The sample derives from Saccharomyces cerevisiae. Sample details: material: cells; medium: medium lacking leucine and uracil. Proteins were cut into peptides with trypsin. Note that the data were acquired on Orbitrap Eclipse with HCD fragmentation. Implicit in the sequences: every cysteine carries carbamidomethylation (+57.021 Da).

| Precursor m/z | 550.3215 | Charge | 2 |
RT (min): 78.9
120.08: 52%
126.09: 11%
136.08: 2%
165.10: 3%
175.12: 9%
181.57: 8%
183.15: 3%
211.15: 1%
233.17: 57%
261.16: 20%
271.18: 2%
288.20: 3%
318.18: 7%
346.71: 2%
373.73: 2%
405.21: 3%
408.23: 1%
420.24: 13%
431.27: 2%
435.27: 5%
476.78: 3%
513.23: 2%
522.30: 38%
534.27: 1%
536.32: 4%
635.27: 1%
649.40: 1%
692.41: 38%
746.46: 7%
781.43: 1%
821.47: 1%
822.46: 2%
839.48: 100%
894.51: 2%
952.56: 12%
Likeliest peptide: FLFK[Acetyl]SFIR - 0.99
PTMs: acetylation on K4; Elemental formula: C56H82N12O11; Theoretical neutral mass: 1098.6226 Da; Mass error: +5.3 ppm; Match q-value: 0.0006; Neutral mass: 1098.628 Da; Order not fixed by the main ion series: none
Ions assigned: 175.12 y1+ | 288.20 y2+ | 435.27 y3+ | 522.30 y4+ | 692.41 y5+ | 346.71 y5++ | 839.48 y6+ | 420.24 y6++ | 952.56 y7+ | 476.78 y7++ | 261.16 b2+ | 408.23 b3+ | 271.18 y2-NH3+ | 821.47 y6-H2O+ | 822.46 y6-NH3+ | 233.17 a2+ | 318.18 int FK[Acetyl] | 405.21 int FK[Acetyl]S | 431.27 int LFK[Acetyl] | 120.08 F immonium | 126.09 K(ac)-NH3 immonium